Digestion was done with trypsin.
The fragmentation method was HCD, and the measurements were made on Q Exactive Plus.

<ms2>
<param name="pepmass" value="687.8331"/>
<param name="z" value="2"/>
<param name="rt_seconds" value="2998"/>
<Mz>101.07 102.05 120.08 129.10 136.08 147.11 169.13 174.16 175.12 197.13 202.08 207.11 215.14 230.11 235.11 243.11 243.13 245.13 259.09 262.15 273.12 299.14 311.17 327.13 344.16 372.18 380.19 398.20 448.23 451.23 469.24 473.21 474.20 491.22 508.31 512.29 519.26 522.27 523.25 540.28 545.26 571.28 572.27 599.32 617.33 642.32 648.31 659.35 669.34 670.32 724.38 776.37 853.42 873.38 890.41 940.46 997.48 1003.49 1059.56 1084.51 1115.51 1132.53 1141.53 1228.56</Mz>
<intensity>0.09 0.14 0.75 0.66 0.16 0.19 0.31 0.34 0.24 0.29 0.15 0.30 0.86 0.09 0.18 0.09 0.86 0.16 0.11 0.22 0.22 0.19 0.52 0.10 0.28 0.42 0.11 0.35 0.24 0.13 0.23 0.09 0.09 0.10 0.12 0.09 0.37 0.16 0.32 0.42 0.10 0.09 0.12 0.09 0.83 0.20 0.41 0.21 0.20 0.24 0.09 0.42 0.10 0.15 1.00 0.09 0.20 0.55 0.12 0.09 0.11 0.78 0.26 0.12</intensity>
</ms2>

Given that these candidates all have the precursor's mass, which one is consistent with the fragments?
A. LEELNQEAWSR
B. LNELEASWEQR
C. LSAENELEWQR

Result: A, LEELNQEAWSR.

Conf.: almost certain
Annotated peaks:
immonium Q	101.07
immonium E	102.05
y1	175.12
a2	215.14
b2	243.13
y2-NH3	245.13
y2	262.15
b3	372.18
y3	448.23
int. EAWS	474.20
y4	519.26
y5	648.31
y6	776.37
y7-NH3	873.38
y7	890.41
y8	1003.49
y9-NH3	1115.51
y9	1132.53